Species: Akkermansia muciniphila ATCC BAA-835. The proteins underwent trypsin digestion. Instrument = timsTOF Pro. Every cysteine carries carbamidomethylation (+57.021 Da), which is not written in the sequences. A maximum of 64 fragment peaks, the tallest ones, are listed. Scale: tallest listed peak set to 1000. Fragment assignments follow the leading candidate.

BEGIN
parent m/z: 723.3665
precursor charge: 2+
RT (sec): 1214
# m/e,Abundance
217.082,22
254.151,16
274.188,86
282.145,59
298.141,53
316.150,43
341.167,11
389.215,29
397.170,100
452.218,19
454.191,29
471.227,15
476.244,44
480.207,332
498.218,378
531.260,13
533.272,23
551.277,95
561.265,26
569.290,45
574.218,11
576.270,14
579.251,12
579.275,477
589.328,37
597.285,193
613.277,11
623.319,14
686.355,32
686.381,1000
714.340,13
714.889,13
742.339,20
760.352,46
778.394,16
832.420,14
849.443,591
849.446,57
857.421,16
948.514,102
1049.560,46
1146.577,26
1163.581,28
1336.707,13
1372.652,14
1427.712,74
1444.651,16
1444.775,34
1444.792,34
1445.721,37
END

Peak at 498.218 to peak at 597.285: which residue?
gap=99.067; residue=valine (V); residue mass=99.068

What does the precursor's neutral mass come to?
Taking the proton mass 1.00728 off the m/z and then multiplying by 2 gives 1444.718 Da.

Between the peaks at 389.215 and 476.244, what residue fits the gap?
The peaks are 87.029 apart, matching serine (S) with residue mass 87.032.

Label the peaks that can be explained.
274.188 = y2+ +VR, 389.215 = y3+ +D, 476.244 = y4+ +S, 589.328 = y5+ +L, 686.381 = y6+ +P, 849.446 = y7+ +Y, 948.514 = y8+ +V, 1049.560 = y9+ +T, 282.145 = b3+ +[-17.0265]-QAV, 397.170 = b4+ +D, 498.218 = b5+ +T, 597.285 = b6+ +V, 760.352 = b7+ +Y, 832.420 = y7-NH3+, 1146.577 = y10-H2O+, 623.319 = y11-H2O++, 480.207 = b5-H2O+, 579.275 = b6-H2O+, 742.339 = b7-H2O+, 254.151 = a3+, 569.290 = a6+, 1445.721 = parent+, 217.082 = internal DT, 298.141 = internal VDT-H2O, 316.150 = internal VDT

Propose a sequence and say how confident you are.
1. [-17.0265]-QAVDTVYPLSDVR (confidence 99%)

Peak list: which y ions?
y2, y3, y4, y5, y6, y7, y8 and y9.

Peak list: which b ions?
b3, b4, b5, b6 and b7.

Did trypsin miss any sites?
Missed cleavages: none.

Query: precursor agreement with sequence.
Using the theoretical m/z of 723.3672, one obtains an error of -0.9 ppm.